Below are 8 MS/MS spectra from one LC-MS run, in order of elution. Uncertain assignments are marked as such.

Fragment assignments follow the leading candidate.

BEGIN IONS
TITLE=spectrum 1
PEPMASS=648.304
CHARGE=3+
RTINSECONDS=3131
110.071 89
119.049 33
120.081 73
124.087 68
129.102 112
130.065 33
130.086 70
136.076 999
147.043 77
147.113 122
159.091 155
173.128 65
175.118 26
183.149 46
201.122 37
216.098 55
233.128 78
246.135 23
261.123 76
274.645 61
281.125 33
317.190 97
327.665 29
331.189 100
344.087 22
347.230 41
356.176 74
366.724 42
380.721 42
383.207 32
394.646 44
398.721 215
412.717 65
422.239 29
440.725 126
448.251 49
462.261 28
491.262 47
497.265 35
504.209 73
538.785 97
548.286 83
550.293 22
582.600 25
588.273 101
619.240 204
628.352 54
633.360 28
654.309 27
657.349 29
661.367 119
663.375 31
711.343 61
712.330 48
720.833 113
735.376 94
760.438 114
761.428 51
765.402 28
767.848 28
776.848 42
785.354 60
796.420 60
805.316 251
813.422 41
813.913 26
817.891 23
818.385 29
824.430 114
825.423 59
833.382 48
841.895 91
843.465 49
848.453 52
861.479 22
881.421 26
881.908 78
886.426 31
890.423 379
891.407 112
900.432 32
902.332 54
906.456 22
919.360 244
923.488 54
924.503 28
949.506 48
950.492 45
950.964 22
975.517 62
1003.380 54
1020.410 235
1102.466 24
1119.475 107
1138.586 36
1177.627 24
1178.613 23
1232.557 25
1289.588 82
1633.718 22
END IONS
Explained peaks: y1 +K 147.113, y4 +DME(-18.01) 504.209, y5 +D 619.240, y6 +W 805.316, y7 +N 919.360, y8 +T 1020.410, y12++ 720.833, y13++ +E 785.354, y14++ +I 841.895, y15++ +P 890.423, b2 +YP 261.123, b8 923.488, b10 +TN 1138.586, y1-H2O 129.102, y1-NH3 130.086, y6-NH3++ 394.646, y7-NH3 902.332, y8-NH3 1003.380, y13-NH3++ 776.848, y14-NH3++ 833.382, y15-H2O++ 881.421, y15-NH3++ 881.908, b12-H2O++ 711.343, a2 233.128, internal-TN 216.098, H immonium 110.071, Y immonium 136.076, W immonium 159.091
Sequence: YPIEHGIITNWDDME(-18.01)K, 40%; else YPIEHGIITNWDD(-18.01)MEK, 40%; else YPIEHGIITNWD(-18.01)DMEK, 5%
Observed mass: 1941.890 Da

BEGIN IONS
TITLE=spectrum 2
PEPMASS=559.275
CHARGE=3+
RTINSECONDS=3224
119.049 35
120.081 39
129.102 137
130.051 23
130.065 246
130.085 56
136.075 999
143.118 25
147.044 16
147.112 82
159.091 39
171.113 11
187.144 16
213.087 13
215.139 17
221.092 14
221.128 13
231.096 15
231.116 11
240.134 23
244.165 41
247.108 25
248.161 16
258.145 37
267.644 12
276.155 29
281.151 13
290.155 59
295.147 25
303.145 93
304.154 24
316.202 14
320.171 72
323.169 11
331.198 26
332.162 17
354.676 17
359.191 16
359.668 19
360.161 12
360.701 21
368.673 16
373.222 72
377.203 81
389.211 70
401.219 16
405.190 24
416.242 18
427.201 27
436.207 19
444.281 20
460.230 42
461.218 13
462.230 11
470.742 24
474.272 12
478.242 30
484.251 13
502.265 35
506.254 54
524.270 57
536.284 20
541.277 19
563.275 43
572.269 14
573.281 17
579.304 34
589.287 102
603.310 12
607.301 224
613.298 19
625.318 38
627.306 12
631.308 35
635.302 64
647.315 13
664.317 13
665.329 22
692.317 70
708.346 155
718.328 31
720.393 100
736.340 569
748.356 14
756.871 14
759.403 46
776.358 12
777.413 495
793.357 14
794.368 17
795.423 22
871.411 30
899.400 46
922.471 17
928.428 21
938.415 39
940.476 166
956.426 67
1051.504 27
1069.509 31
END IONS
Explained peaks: nothing assigned
Sequence: unknown
Observed mass: 1674.803 Da

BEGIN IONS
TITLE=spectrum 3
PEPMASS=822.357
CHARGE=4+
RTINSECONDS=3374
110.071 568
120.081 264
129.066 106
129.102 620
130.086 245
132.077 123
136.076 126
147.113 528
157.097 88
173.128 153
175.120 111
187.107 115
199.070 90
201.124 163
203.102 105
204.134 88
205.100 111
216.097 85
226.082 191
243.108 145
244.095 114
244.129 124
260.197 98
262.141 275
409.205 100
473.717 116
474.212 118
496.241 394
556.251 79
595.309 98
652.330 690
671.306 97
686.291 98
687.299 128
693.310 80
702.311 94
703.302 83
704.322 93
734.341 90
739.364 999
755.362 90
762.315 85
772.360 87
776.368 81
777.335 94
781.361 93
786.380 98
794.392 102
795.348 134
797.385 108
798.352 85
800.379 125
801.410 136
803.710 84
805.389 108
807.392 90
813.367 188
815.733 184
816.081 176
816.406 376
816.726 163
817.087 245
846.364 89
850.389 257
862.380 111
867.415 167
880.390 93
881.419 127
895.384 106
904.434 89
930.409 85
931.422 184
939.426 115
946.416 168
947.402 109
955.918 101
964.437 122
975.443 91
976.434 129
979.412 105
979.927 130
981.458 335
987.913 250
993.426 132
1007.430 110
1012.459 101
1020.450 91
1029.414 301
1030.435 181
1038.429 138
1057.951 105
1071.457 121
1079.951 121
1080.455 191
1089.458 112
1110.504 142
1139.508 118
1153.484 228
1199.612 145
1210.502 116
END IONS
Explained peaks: y1 +K 147.113, y2 +D 262.141, y3 +F 409.205, y4 +S 496.241, y5 +V 595.309, y6 +G 652.330, y7 +S 739.364, y8 +Q 867.415, y9 +N 981.458, y10 +E 1110.504, y17++ 939.426, b5 556.251, b6 +M 687.299, b15++ 930.409, b16++ +D 987.913, b17++ +T 1038.429, b19++ +TE 1153.484, b20++ +N 1210.502, y1-H2O 129.102, y1-NH3 130.086, y2-H2O 244.129, y8-NH3 850.389, y9-NH3 964.437, b16-NH3++ 979.412, b17-H2O++ 1029.414, b18-H2O++ 1079.951, b18-NH3++ 1080.455, internal-GV 157.097, internal-TV-CO 173.128, internal-VS 187.107, internal-TV 201.124, internal-TT 203.102, internal-QS 216.097, internal-NQ 243.108, H immonium 110.071, F immonium 120.081
Sequence: M(+15.99)TVAHMW(+31.99)FDNQIHEADTTENQSGVSFDK, 60%; else MTVAH(+15.99)MW(+31.99)FDNQIHEADTTENQSGVSFDK, 10%; else MTVAHM(+15.99)W(+31.99)FDNQIHEADTTENQSGVSFDK, 5%; else other, 25%
Observed mass: 3285.399 Da

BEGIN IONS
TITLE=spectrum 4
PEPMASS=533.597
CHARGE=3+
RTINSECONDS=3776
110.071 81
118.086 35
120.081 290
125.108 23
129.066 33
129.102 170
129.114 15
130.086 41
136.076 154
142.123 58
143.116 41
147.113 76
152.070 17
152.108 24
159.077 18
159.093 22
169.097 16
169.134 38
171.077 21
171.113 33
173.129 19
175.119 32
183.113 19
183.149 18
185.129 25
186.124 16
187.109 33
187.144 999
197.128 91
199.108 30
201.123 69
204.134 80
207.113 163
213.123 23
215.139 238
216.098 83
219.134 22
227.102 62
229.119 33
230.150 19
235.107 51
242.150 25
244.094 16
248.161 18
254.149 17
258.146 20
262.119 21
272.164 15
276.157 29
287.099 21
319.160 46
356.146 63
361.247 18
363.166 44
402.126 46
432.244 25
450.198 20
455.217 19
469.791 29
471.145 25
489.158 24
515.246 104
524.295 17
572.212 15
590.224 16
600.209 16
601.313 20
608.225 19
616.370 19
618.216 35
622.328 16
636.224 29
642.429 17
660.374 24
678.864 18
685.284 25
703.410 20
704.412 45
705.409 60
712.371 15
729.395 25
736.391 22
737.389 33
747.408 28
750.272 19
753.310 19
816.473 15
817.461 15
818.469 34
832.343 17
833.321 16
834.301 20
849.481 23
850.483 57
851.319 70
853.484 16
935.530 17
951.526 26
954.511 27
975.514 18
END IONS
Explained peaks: y1 +K 147.113, y2 +T 248.161, y3 +L 361.247, y6 +S(-18.01)MV 660.374, y7 +S 747.408, y9 +EV 975.514, y11++ +PE 601.313, b2 +SF 235.107, b6 753.310, y1-H2O 129.102, y1-NH3 130.086, y2-H2O 230.150, y7-H2O 729.395, a2 207.113, F immonium 120.081, Y immonium 136.076
Sequence: SFYPEEVSS(-18.01)MVLTK, 55%; else SFYPEEVS(-18.01)SMVLTK, 15%; else other, 30%
Observed mass: 1597.769 Da

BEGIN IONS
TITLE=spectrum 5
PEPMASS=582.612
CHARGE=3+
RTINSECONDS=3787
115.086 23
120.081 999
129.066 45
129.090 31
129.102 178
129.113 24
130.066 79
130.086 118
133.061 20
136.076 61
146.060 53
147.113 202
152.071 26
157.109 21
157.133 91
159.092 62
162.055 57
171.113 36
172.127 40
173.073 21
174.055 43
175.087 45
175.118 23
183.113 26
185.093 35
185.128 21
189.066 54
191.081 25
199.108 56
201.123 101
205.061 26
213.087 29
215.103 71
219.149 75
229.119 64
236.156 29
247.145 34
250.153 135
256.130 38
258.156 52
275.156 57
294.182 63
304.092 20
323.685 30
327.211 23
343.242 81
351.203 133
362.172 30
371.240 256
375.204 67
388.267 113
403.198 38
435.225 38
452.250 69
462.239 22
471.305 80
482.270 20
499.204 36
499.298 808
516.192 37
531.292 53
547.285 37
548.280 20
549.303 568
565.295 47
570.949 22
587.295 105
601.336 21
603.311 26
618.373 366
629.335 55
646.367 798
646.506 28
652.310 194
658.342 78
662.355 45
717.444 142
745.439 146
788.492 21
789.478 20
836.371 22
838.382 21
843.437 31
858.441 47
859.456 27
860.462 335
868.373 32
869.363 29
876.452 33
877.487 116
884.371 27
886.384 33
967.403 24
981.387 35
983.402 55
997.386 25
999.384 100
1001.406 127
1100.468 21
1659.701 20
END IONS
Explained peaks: nothing assigned
Sequence: no confident match
Observed mass: 1744.814 Da

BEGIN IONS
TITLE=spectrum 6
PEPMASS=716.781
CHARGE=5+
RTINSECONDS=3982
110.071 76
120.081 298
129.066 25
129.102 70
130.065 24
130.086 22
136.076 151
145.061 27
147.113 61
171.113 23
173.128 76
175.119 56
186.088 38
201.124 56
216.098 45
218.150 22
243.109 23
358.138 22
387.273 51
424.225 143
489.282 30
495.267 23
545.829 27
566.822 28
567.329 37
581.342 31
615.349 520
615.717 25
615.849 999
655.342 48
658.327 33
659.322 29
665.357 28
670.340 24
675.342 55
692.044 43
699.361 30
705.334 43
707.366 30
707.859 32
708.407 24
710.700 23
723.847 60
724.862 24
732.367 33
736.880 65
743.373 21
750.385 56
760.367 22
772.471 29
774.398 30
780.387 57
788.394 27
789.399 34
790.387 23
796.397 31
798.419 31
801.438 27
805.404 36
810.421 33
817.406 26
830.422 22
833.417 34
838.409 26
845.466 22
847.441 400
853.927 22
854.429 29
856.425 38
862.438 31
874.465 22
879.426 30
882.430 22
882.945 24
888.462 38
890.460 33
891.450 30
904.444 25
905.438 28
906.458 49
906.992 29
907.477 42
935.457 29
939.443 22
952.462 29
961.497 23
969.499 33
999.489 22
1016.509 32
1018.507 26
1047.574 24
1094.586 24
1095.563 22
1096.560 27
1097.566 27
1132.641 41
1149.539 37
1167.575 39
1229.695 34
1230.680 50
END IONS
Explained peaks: y1 +K 147.113, y6 675.342, y7 +V 774.398, y8 +N 888.462, y10 +GA 1016.509, y23+++ 830.422, b10++ 489.282, b11++ +L 545.829, b12++ +A 581.342, b17++ 845.466, b20+++ +VRE 692.044, y1-H2O 129.102, y1-NH3 130.086, y6-NH3 658.327, y10-NH3 999.489, b6-H2O 567.329, b14-NH3++ 665.357, H immonium 110.071, Y immonium 136.076
Sequence: KGNTALHIAALAGQDEVVRELVNYGANVNAQSQK with an M+1 precursor, 80%; else other, 20%
Observed mass: 3578.869 Da (M+1 peak)

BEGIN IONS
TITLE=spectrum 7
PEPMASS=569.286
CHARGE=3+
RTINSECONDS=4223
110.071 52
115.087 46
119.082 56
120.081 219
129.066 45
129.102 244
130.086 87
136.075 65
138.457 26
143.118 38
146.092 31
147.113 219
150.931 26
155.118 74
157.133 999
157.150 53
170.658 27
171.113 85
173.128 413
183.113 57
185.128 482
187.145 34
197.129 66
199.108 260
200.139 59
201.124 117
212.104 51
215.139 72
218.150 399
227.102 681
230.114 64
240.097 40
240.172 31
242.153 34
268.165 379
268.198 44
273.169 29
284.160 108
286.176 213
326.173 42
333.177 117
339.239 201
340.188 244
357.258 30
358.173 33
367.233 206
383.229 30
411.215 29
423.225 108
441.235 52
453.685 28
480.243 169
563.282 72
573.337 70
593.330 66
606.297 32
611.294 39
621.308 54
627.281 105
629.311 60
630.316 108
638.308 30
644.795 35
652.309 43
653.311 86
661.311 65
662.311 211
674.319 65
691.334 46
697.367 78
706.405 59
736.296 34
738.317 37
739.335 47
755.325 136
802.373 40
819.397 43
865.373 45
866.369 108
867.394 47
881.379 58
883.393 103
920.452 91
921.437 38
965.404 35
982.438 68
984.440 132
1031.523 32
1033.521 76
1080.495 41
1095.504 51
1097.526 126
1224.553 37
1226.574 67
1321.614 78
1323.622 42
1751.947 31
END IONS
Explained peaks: y1 +K 147.113, y7 881.379, y8 +T 982.438, y9 +L 1095.504, y10 +E 1224.553, y11 +P 1321.614, y11++ 661.311, b2 +AL 185.128, b3 +T 286.176, y1-H2O 129.102, y1-NH3 130.086, y2-NH3 199.108, y6-NH3 736.296, y8-NH3 965.404, y11-CH4SO++ 629.311, y11-H2O++ 652.309, b3-H2O 268.165, b4-H2O 367.233, b6-H2O 593.330, b7-H2O 706.405, a2 157.133, prec-H2O+++ 563.282, internal-VPE 326.173, internal-PEL 340.188, internal-TQQ 358.173, internal-PELT 441.235, F immonium 120.081
Sequence: ALTVPELTQQM(+15.99)FDS(-18.01)K, 70%; else ALTVPELTQQM(+15.99)FD(-18.01)SK, 15%; else other, 15%
Observed mass: 1704.836 Da

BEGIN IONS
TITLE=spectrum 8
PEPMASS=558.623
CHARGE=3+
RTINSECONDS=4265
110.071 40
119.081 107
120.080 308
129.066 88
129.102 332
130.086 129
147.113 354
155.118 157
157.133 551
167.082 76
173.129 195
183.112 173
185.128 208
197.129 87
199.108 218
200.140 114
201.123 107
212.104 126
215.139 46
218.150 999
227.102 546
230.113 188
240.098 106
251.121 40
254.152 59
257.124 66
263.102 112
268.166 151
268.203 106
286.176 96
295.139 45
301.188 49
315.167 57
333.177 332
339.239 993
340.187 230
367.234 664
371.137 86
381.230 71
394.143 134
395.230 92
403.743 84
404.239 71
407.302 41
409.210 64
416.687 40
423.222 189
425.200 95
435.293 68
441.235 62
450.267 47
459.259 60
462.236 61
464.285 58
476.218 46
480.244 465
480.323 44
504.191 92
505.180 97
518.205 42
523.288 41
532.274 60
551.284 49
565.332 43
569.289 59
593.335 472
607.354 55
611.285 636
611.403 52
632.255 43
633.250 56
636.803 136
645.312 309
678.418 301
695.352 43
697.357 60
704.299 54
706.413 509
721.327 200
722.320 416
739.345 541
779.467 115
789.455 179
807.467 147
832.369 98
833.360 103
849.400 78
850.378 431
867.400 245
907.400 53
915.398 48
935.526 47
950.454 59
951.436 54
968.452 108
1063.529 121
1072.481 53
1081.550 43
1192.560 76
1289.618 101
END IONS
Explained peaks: y1 +K 147.113, y2 +A 218.150, y3 +D 333.177, y4 +F 480.244, y5 +M 611.285, y6 +Q 739.345, y7 +Q 867.400, y8 +T 968.452, y10 +E(-18.01)L 1192.560, y11 +P 1289.618, y11++ 645.312, b2 +AL 185.128, b3 +T 286.176, b6 +VPE(-18.01) 593.335, b7 +L 706.413, b8 +T 807.467, b9 +Q 935.526, y1-H2O 129.102, y1-NH3 130.086, y2-H2O 200.140, y2-NH3 201.123, y3-H2O 315.167, y4-H2O 462.236, y6-H2O 721.327, y6-NH3 722.320, y7-H2O 849.400, y7-NH3 850.378, y7-H2O++ 425.200, y8-NH3++ 476.218, y9-H2O 1063.529, y11-NH3++ 636.803, b3-H2O 268.166, b4-H2O 367.234, b5-H2O 464.285, b8-H2O 789.455, a2 157.133, a6 565.332, a7 678.418, a8 779.467, internal-VP 197.129, internal-TQ-H2O 212.104, internal-LT 215.139, internal-TQ 230.113, internal-QQ 257.124, internal-FD 263.102, internal-MFD 394.143, internal-TVPE(-18.01) 409.210, internal-PE(-18.01)LT 423.222, internal-PE(-18.01)LTQ 551.284, F immonium 120.080
Sequence: ALTVPE(-18.01)LTQQMFDAK, 70%; else ALTVPELT(-18.01)QQMFDAK, 15%; else other, 15%
Observed mass: 1672.847 Da

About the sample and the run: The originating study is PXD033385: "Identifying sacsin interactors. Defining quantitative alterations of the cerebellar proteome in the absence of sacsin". Species in the dataset: Homo sapiens and Mus musculus. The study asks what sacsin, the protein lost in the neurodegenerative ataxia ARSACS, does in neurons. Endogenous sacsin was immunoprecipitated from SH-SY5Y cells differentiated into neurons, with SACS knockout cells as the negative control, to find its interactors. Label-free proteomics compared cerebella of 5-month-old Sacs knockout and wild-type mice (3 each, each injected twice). Mouse cerebellum lysed in 8 M urea, in-solution trypsin digestion, label-free nLC-ESI-MS/MS on Orbitrap Exploris 480; sacsin immunoprecipitation eluates from differentiated SH-SY5Y cells analysed on Q Exactive HF. Cleavage enzyme: trypsin. Fragmentation by HCD.